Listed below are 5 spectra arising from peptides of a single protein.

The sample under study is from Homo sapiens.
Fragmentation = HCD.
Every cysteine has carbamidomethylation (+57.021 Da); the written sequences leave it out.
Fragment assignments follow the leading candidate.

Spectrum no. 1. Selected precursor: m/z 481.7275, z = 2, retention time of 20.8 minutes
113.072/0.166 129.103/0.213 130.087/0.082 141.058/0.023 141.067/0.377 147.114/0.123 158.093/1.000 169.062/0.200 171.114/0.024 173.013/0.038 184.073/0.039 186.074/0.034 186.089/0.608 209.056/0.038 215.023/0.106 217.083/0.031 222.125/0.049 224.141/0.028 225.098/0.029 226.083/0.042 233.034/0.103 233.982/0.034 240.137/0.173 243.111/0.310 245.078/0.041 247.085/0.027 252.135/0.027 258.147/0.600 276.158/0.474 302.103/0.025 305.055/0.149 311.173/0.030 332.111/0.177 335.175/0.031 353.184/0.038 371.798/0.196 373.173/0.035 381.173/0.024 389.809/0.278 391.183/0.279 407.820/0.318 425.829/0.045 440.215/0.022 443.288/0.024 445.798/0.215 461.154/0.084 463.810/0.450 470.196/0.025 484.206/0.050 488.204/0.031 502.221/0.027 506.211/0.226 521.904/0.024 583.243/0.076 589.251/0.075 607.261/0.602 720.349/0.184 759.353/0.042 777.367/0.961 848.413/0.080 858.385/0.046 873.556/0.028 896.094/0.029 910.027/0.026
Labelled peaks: a2+ (158.093), y7+ (777.367), b2+ (186.089), y5+ (607.261), y2-H2O+ (258.147), y2+ (276.158), b3+ (243.111), y3+ (391.183), y4+ (506.211), y1-H2O+ (129.103), b2-NH3+ (169.062), y6+ (720.349), internal-TDD (332.111), y1+ (147.114), internal-TDDE (461.154), y1-NH3+ (130.087), y8+ (848.413), y5-H2O+ (589.251), b3-NH3+ (226.083), y7-H2O+ (759.353), internal-DE (245.078), y3-H2O+ (373.173), internal-TD (217.083), y4-H2O+ (488.204), b3-H2O+ (225.098), internal-GL (171.114), b5-NH3+ (440.215)
Likeliest peptide: NAGLTDDEK - 0.99

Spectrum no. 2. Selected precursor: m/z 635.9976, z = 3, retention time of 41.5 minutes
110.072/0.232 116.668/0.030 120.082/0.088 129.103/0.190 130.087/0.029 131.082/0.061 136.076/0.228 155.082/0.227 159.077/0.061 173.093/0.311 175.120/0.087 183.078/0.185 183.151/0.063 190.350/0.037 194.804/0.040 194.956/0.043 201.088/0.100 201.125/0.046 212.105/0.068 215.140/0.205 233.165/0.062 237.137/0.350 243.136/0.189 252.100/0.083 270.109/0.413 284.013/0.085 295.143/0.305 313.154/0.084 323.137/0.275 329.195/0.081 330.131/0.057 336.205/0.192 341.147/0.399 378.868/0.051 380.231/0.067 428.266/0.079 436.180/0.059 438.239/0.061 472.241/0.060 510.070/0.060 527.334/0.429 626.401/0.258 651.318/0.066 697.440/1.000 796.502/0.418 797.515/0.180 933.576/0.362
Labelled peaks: y7+ (697.440), y5+ (527.334), y8+ (796.502), b3-H2O+ (270.109), b4-H2O+ (341.147), y9+ (933.576), internal-VH (237.137), y2+ (173.093), y6+ (626.401), imm. H (110.072), y2-H2O+ (155.082), internal-VHV (336.205), b2-H2O+ (183.078), b2+ (201.088), y3+ (329.195), y4+ (428.266), internal-AS (159.077), internal-AS-CO (131.082), internal-AEE (330.131)
Likeliest peptide: EASAAEEADVHVAVVVRPG - 0.99

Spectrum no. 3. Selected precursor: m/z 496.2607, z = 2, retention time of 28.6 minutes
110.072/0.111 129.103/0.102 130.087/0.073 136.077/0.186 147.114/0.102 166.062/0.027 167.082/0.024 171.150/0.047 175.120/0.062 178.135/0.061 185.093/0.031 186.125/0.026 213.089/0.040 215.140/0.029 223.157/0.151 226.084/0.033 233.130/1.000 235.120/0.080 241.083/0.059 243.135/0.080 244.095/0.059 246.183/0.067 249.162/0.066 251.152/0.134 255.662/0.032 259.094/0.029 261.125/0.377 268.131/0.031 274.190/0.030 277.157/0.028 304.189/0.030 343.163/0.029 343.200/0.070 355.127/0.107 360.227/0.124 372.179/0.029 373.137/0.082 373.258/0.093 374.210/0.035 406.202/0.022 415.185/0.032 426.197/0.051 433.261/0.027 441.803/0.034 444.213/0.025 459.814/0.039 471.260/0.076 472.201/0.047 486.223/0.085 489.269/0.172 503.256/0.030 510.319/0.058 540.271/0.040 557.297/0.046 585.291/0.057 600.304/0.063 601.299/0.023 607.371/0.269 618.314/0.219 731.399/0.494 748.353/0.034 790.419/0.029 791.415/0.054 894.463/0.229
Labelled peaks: a2+ (233.130), y6+ (731.399), b2+ (261.125), y7+ (894.463), y5+ (618.314), imm. Y (136.077), y4+ (489.269), y3+ (360.227), internal-EEN-H2O (355.127), y1-H2O+ (129.103), y1+ (147.114), internal-IEEN (486.223), internal-EEN (373.137), internal-IE (243.135), y4-H2O+ (471.260), y1-NH3+ (130.087), y3-NH3+ (343.200), y2+ (246.183), internal-YI-CO (249.162), y5-H2O+ (600.304), internal-EN (244.095), internal-EE-H2O (241.083), b3+ (374.210), internal-EN-H2O (226.084), b4+ (503.256), internal-EE (259.094), internal-IEE (372.179), internal-ENV (343.163), internal-IE-CO (215.140), internal-YI (277.157), internal-YIE (406.202)
Likeliest peptide: PYIEENVK - 0.99

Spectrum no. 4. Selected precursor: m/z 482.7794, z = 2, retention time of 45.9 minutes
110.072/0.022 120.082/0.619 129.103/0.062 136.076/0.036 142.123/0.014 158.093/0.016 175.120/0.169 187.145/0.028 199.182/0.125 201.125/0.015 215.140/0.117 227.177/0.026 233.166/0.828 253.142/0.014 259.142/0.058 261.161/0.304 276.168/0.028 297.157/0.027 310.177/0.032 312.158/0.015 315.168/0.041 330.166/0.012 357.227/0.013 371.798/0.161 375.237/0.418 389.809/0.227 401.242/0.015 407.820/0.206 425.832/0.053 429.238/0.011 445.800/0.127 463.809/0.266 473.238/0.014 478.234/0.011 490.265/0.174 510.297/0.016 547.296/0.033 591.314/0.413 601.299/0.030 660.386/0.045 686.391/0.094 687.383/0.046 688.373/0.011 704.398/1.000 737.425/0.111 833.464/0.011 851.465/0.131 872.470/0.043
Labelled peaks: y6+ (704.398), a2+ (233.166), imm. F (120.082), y3+ (375.237), y5+ (591.314), b2+ (261.161), y4+ (490.265), y1+ (175.120), y7+ (851.465), internal-LT (215.140), y6-H2O+ (686.391), y2-NH3+ (259.142), y2+ (276.168), internal-LT-CO (187.145), y1-NH3+ (158.093), internal-LTD-H2O (312.158), internal-VT (201.125), y4-NH3+ (473.238), y3-H2O+ (357.227), internal-LTD (330.166), internal-LTDV (429.238), y7-H2O+ (833.464)
Likeliest peptide: LFLTDVTR - 0.99

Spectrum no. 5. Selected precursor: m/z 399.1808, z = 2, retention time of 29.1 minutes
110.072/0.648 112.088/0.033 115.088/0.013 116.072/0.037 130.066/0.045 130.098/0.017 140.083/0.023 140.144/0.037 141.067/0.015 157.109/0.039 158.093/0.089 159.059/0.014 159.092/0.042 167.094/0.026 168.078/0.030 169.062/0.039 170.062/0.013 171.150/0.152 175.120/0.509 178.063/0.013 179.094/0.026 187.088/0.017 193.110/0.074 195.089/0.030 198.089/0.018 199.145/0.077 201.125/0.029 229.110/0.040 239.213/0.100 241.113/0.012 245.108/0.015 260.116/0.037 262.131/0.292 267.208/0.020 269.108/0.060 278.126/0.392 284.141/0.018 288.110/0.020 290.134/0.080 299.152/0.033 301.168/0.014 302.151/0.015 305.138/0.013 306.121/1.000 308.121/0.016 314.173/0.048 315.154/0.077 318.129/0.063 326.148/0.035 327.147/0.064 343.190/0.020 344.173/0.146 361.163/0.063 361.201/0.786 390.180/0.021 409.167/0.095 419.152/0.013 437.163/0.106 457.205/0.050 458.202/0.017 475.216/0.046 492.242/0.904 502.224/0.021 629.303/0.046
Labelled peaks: b3+ (306.121), y3+ (492.242), y2+ (361.201), imm. H (110.072), y1+ (175.120), a3+ (278.126), y2-NH3+ (344.173), b4+ (437.163), a4+ (409.167), y1-NH3+ (158.093), internal-MW-CO (290.134), y4++ (315.154), internal-MW (318.129), internal-HM (269.108), y3-NH3+ (475.216), y4+ (629.303), imm. W (159.092), b2+ (169.062), y1-H2O+ (157.109), imm. R-NH3 (112.088), internal-GH (195.089), internal-GH-CO (167.094), p-H2O++ (390.180), y2-H2O+ (343.190), b3-H2O+ (288.110), a2+ (141.067), b4-H2O+ (419.152), internal-HM-CO (241.113)
Likeliest peptide: (-17.03)-QGHMWR - 0.90

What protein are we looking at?
Enolase-phosphatase E1 (ENOPH1, Q9UHY7).

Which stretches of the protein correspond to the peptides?
PYIEENVK (33-40), QGHMWR (114-119), LFLTDVTR (208-215), EASAAEEADVHVAVVVRPG (216-234), NAGLTDDEK (235-243).

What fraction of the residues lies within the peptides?
50 out of 261 residues (19%).